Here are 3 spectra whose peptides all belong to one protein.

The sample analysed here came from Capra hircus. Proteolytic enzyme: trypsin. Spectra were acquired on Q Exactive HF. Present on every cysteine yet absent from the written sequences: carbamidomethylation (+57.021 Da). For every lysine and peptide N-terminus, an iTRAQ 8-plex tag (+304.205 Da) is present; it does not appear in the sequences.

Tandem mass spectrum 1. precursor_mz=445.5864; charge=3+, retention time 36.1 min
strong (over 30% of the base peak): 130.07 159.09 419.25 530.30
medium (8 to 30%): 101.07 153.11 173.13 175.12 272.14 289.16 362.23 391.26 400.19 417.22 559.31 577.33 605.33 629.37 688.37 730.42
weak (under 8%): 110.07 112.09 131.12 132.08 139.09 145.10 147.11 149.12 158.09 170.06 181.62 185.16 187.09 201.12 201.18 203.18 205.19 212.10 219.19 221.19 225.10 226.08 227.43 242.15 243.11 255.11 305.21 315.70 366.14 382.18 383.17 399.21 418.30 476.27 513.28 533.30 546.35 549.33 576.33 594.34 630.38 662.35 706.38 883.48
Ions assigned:
101.07,Imm-Q
112.09,Imm-R-NH3
158.09,y1-NH3
159.09,Imm-W
173.13,int(TV-CO)
175.12,y1
201.12,int(TV)
242.15,int(IQ)
243.11,int(QN)
272.14,y2-NH3
289.16,y2
362.23,b1
391.26,a2
399.21,y3-H2O
400.19,y3-NH3
417.22,y3
419.25,b2
513.28,y4-NH3
530.30,y4
577.33,a3
605.33,b3
629.37,y5
688.37,b4-H2O
706.38,b4
730.42,y6
ID: GGWTVIQNR (confidence 99%)

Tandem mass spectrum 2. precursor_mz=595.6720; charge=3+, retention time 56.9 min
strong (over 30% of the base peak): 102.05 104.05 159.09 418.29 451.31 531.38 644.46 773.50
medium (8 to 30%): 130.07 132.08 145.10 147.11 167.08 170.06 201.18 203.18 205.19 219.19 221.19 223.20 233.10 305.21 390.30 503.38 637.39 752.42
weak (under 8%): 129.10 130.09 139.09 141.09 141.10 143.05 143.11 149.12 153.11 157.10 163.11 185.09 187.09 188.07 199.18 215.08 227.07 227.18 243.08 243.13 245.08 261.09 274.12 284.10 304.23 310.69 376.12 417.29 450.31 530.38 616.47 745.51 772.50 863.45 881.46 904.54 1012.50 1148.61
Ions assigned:
102.05,Imm-E
104.05,Imm-M
159.09,Imm-W
199.18,int(LI-CO)
227.07,int(ED-H2O)
227.18,int(LI)
233.10,int(EM-CO)
243.13,int(IE)
245.08,int(ED)
261.09,int(EM)
305.21,cleaved tag
310.69,y2-NH3^2
376.12,int(MED)
390.30,a1
418.29,b1
451.31,y1
503.38,a2
531.38,b2
616.47,a3
637.39,y2
644.46,b3
745.51,a4
752.42,y3
773.50,b4
863.45,y4-H2O
881.46,y4
904.54,b5
1012.50,y5
1148.61,b7
ID: LLIEMEDWK (confidence 99%)

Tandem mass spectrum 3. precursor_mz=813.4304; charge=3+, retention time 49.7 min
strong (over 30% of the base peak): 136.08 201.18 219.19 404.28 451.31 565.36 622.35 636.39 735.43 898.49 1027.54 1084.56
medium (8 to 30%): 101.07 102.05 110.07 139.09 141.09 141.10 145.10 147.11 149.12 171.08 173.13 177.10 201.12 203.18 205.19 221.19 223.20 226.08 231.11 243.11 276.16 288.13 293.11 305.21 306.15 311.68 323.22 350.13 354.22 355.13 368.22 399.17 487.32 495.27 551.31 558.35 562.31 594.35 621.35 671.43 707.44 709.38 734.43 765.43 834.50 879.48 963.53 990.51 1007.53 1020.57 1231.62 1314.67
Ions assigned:
101.07,Imm-Q
102.05,Imm-E
136.08,Imm-Y
173.13,int(TV-CO)
201.12,int(TV)
243.11,int(QN)
293.11,int(YE)
305.21,cleaved tag
350.13,int(YEG)
404.28,b1
451.31,y1
487.32,b2-CH4SO
495.27,y6-H2O^2
551.31,b2
558.35,b3-CH4SO
565.36,y2
594.35,a3
622.35,b3
636.39,y3
671.43,b4-CH4SO
707.44,a4
735.43,b4
765.43,y4
834.50,b5-CH4SO
879.48,y5
898.49,b5
963.53,b6-CH4SO
990.51,y6-NH3
1007.53,y6
1027.54,b6
1084.56,b7
1231.62,b8
1314.67,b9-H2O
ID: VM[Oxidation]AIYEGFTVQNEANK (confidence 99%)

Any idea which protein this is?
Fibrinogen beta chain (FGB, A0A452ENA3).

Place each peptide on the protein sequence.
GGWTVIQNR (280-288), LLIEMEDWK (343-351), VMAIYEGFTVQNEANK (355-370).

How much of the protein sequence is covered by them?
34 of its 494 residues (7%).